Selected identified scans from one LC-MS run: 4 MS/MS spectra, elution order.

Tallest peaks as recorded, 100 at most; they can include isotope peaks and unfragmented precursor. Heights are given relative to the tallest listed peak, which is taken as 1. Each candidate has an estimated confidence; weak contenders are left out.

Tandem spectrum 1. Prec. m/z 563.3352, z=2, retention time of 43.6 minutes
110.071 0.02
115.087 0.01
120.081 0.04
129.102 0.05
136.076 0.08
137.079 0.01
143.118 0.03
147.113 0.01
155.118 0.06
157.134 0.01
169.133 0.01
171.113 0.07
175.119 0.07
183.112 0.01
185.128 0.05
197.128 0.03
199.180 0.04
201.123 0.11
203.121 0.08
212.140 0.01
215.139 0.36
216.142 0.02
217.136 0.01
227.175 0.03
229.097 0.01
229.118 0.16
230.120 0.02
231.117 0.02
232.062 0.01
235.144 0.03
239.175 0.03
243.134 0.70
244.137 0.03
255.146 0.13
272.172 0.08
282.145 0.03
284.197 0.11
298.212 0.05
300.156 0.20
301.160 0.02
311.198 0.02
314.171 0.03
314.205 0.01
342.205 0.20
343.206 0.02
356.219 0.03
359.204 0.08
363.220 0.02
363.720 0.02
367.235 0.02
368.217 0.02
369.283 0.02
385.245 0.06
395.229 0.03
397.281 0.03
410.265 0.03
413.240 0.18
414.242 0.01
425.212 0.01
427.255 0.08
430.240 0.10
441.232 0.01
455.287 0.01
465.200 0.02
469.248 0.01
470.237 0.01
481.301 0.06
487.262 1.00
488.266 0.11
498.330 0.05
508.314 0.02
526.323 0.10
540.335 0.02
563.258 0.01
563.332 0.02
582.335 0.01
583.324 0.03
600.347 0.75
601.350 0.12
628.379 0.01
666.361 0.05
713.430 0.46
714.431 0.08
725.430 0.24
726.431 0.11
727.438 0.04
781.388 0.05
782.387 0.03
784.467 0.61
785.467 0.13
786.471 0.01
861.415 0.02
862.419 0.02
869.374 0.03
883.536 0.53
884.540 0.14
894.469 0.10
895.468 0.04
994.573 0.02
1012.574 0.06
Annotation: y_1 +R (175.119) | y_2 +P (272.172) | y_3 +S (359.204) | y_4 +A (430.240) | y_5 +G (487.262) | y_6 +I (600.347) | y_7 +L (713.430) | y_8 +A (784.467) | y_9 +V (883.536) | y_10 +E (1012.574) | b_2 +LE (243.134) | b_3 +V (342.205) | b_4 +A (413.240) | b_5 +L (526.323) | y_2-NH3 (255.146) | y_5-H2O (469.248) | y_5-NH3 (470.237) | y_6-H2O (582.335) | y_6-NH3 (583.324) | y_10-H2O (994.573) | b_4-H2O (395.229) | b_5-H2O (508.314) | a_2 (215.139) | a_3 (314.205) | a_4 (385.245) | a_5 (498.330) | precursor++ (563.332) | internal VA-CO (143.118) | internal AL-CO (157.134) | internal VA (171.113) | internal AL (185.128) | internal LI-CO (199.180) | internal EV-CO (201.123) | internal LI (227.175) | internal EV (229.118) | internal EVA-H2O (282.145) | internal VAL (284.197) | internal ALI (298.212) | internal EVA (300.156) | internal VALI (397.281) | a_2 isotope (216.142) | internal EV isotope (230.120) | b_2 isotope (244.137) | internal EVA isotope (301.160) | b_3 isotope (343.206) | b_4 isotope (414.242) | y_5 isotope (488.266) | y_6 isotope (601.350) | y_7 isotope (714.431) | y_8 isotope (785.467) | y_8 2nd isotope (786.471) | y_9 isotope (884.540)
Ranking:
- LEVALIGASPR [high]
Calculated monoisotopic mass: 1124.6554 Da | Share of listed intensity explained: 81% | From protein: Glycosylated lysosomal membrane protein (GLMP, Q8WWB7) | Protein's organism: Homo sapiens

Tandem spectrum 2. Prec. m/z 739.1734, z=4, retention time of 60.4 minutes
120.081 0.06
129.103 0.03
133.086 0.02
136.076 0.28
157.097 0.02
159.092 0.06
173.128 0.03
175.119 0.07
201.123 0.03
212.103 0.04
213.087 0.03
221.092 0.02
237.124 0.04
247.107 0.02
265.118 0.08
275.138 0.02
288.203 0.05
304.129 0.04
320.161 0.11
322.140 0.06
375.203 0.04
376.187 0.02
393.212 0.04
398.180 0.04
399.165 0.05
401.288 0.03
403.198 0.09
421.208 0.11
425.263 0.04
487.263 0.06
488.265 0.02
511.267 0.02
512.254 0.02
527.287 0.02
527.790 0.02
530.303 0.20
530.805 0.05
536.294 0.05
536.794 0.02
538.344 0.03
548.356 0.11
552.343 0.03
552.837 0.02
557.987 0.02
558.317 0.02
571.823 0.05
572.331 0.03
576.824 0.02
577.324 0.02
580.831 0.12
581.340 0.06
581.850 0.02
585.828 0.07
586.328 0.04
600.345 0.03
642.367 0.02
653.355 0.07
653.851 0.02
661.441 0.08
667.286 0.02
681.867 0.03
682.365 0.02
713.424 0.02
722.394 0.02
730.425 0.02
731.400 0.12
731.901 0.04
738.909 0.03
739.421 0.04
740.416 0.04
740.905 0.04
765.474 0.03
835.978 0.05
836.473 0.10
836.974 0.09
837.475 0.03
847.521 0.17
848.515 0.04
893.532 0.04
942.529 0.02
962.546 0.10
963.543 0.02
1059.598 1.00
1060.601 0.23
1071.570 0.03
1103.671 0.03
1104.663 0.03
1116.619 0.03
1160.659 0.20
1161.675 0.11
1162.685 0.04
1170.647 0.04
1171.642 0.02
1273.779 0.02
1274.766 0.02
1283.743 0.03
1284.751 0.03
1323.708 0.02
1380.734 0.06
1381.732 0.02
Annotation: y_1 +R (175.119) | y_2 +I (288.203) | y_3 +H (425.263) | y_4 +L (538.344) | y_6 +NL (765.474) | y_7 +Q (893.532) | y_9 +PL (1103.671) | y_9++ (552.343) | y_11 +LG (1273.779) | y_12++ +W (730.425) | y_14++ +PN (835.978) | b_8 (942.529) | b_9 +E (1071.570) | b_9++ (536.294) | b_10 +V (1170.647) | b_10++ (585.828) | b_11 +I (1283.743) | b_11++ (642.367) | b_9-H2O++ (527.287) | b_10-H2O++ (576.824) | immonium W (159.092) | b_9-H2O++ isotope (527.790) | b_9++ isotope (536.794) | b_10-H2O++ isotope (577.324) | b_10++ isotope (586.328) | b_10 isotope (1171.642) | b_11 isotope (1284.751)
Ranking:
- EKTRQVSLEVIPNWLGPLQNLLHIR [high]
Calculated monoisotopic mass: 2952.6661 Da | Share of listed intensity explained: 15% | From protein: Glycosylated lysosomal membrane protein (GLMP, Q8WWB7) | Protein's organism: Homo sapiens

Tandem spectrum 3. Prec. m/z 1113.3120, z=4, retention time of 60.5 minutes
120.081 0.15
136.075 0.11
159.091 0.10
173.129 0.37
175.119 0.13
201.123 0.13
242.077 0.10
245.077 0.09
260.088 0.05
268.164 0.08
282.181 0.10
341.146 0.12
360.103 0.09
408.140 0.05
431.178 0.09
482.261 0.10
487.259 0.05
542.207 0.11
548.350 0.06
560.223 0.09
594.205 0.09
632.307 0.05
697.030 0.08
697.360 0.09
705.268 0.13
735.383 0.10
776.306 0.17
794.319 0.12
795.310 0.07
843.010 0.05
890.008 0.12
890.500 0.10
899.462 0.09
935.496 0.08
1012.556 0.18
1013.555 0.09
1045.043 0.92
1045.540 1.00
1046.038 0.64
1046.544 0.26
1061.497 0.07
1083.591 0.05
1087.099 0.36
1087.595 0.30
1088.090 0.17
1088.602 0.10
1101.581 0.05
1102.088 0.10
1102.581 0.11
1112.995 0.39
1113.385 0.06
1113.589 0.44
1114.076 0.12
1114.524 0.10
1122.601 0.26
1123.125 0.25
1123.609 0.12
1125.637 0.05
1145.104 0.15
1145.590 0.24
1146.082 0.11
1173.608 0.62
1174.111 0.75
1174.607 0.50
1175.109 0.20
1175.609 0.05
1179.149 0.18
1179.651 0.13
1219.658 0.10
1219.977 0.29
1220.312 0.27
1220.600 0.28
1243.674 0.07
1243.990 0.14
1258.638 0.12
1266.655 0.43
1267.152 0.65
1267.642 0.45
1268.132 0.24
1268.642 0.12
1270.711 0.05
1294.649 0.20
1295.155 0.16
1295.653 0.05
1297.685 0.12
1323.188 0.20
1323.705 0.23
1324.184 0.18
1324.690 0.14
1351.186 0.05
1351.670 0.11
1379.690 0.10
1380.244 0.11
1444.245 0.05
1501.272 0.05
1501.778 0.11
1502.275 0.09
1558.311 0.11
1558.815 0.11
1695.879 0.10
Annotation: y_1 +R (175.119) | y_9++ (482.261) | y_19++ (1045.043) | y_19+++ (697.030) | y_20++ +L (1101.581) | y_21++ +S (1145.104) | y_22++ +G (1173.608) | y_23++ +W (1266.655) | y_24++ +L (1323.188) | y_27++ +DQL (1501.272) | y_33+++ (1219.658) | y_35+++ +YA (1297.685) | b_2 +SI (201.123) | b_4 +DD (431.178) | b_5 +E (560.223) | b_7 +YA (794.319) | b_10 +PAV (1061.497) | b_5-H2O (542.207) | b_6-H2O (705.268) | b_7-H2O (776.306) | a_2 (173.129) | internal DE (245.077) | internal PAV (268.164) | internal DDE (360.103) | internal DEY (408.140) | immonium F (120.081) | immonium Y (136.075) | immonium W (159.091) | y_19+++ isotope (697.360) | y_19++ isotope (1045.540) | y_19++ 2nd isotope (1046.038) | y_19++ 3rd isotope (1046.544) | y_20++ isotope (1102.088) | y_20++ 2nd isotope (1102.581) | y_22++ isotope (1174.111) | y_22++ 2nd isotope (1174.607) | y_22++ 3rd isotope (1175.109) | y_23++ isotope (1267.152) | y_27++ isotope (1501.778) | y_27++ 2nd isotope (1502.275)
Ranking:
- SIDDEYAPAVFQLDQLLWGSLPSGFAQWRPVAYSQKPGGR [fairly high]
Calculated monoisotopic mass: 4449.2182 Da | Share of listed intensity explained: 52% | From protein: Glycosylated lysosomal membrane protein (GLMP, Q8WWB7) | Protein's organism: Homo sapiens

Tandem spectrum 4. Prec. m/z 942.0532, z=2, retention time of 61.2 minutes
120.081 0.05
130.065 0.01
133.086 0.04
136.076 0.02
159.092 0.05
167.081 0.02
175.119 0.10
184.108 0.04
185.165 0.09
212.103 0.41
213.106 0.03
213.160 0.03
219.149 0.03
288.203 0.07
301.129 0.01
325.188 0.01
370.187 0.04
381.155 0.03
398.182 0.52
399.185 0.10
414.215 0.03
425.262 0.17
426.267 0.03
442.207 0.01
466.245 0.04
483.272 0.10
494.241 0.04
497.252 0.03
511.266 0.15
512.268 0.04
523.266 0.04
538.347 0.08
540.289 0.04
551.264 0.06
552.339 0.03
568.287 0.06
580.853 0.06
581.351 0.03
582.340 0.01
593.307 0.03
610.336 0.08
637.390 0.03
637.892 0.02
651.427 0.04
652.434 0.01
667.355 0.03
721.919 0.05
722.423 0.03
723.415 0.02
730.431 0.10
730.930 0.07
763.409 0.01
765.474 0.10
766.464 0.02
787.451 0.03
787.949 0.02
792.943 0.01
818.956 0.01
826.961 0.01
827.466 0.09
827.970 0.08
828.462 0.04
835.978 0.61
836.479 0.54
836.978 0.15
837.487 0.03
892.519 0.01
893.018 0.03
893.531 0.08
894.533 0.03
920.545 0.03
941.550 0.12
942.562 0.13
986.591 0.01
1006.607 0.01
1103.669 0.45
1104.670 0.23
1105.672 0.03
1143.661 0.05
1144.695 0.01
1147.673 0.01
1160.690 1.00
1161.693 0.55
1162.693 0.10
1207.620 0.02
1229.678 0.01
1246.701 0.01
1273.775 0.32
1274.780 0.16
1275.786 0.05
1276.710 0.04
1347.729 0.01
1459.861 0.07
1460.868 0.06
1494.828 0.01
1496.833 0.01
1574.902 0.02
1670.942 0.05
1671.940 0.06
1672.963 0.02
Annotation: y_1 +R (175.119) | y_2 +I (288.203) | y_3 +H (425.262) | y_4 +L (538.347) | y_5 +L (651.427) | y_6 +N (765.474) | y_7 +Q (893.531) | y_8 +L (1006.607) | y_9 +P (1103.669) | y_9++ (552.339) | y_10 +G (1160.690) | y_10++ (580.853) | y_11 +L (1273.775) | y_11++ (637.390) | y_12 +W (1459.861) | y_12++ (730.431) | y_13++ +N (787.451) | y_14 +P (1670.942) | y_14++ (835.978) | y_15++ +I (892.519) | b_2 +VI (213.160) | b_5 +PNW (610.336) | b_6 +L (723.415) | y_10-NH3 (1143.661) | y_12-NH3++ (721.919) | y_14-NH3++ (827.466) | b_5-NH3 (593.307) | b_7-NH3 (763.409) | a_2 (185.165) | a_5 (582.340) | internal PN-CO (184.108) | internal PN (212.103) | internal NW (301.129) | internal IPN (325.188) | internal PNW (398.182) | internal NWL (414.215) | internal IPNW (511.266) | internal PNWLG (568.287) | immonium W (159.092) | internal PN isotope (213.106) | internal PNW isotope (399.185) | y_3 isotope (426.267) | internal IPNW isotope (512.268) | y_10++ isotope (581.351) | y_11++ isotope (637.892) | y_5 isotope (652.434) | y_12-NH3++ isotope (722.423) | y_12++ isotope (730.930) | y_13++ isotope (787.949) | y_14-NH3++ isotope (827.970) | y_14++ isotope (836.479) | y_14++ 2nd isotope (836.978) | y_7 isotope (894.533) | y_9 isotope (1104.670) | y_9 2nd isotope (1105.672) | y_10 isotope (1161.693) | y_10 2nd isotope (1162.693) | y_11 isotope (1274.780) | y_11 2nd isotope (1275.786) | y_12 isotope (1460.868) | y_14 isotope (1671.940)
Ranking:
- VIPNWLGPLQNLLHIR [high]
Calculated monoisotopic mass: 1882.0941 Da | Share of listed intensity explained: 86% | From protein: Glycosylated lysosomal membrane protein (GLMP, Q8WWB7) | Protein's organism: Homo sapiens

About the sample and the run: The sample material stems from Homo sapiens. Fragmentation | HCD.